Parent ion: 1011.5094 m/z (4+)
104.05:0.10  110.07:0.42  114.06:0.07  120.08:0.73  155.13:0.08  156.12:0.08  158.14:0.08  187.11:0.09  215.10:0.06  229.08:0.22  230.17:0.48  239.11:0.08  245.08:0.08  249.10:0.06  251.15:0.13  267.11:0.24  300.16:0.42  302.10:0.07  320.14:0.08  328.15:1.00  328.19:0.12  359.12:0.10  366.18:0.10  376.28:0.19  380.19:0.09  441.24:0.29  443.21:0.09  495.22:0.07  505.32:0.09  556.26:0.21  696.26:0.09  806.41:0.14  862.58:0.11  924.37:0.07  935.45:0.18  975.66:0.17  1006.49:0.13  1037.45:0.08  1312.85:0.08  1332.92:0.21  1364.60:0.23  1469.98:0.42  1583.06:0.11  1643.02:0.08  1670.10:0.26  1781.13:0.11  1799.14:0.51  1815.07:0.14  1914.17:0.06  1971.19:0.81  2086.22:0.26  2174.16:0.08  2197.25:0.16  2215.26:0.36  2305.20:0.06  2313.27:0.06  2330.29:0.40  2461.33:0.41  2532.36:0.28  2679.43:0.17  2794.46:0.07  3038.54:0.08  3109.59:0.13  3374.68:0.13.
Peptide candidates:
  [Acetyl]-ADVLDLHEAGGEDFAMDEDGDESIHK[TMT6plex]LK[TMT6plex]EK[TMT6plex] (confidence 0.99)
Error: -0.0 ppm | Explained intensity: 90% | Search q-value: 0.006 | Protein: RNA-binding protein 8A (RBM8A, Q9Y5S9) | Taxon: Homo sapiens | Residues whose order the peaks leave open: G10-E12
Identified fragments:
104.05  immonium M
110.07  immonium H
114.06  b_1
120.08  immonium F
187.11  int DV-CO
215.10  int DV
229.08  b_2
230.17  tag ion
239.11  int HE-CO
245.08  int ED
249.10  int HE-H2O
251.15  int LH
267.11  int HE
300.16  a_3
302.10  int GED
328.15  b_3
328.19  int DVL
359.12  int GGED
366.18  int DLH
376.28  y_1
380.19  int LHE
441.24  b_4
443.21  int DVLD
495.22  int DLHE
505.32  y_2
556.26  b_5
806.41  b_7
862.58  y_3
935.45  b_8
975.66  y_4
1006.49  b_9
1332.92  y_5
1364.60  b_13
1469.98  y_6
1583.06  y_7
1670.10  y_8
1781.13  y_9-H2O
1799.14  y_9
1914.17  y_10
1971.19  y_11
2086.22  y_12
2197.25  y_13-H2O
2215.26  y_13
2313.27  y_14-NH3
2330.29  y_14
2461.33  y_15
2532.36  y_16
2679.43  y_17
2794.46  y_18
3374.68  y_24

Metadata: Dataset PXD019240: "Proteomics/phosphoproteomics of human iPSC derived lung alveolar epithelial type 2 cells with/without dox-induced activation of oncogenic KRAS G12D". The sample was sourced from Homo sapiens. The sample: strain: iPSC line with NKX2-1 GFP and SFTPC tdTomato reporters; material: iPSC-derived alveolar epithelial type 2 cells; genotype: doxycycline-inducible KRAS G12D in AAVS1; extract: whole proteome; tmt mix: doxycycline vs vehicle. The proteins underwent trypsin digestion. Spectra from Q Exactive HF-X. Fragments with a clear isotope pattern were recalculated as singly charged ions.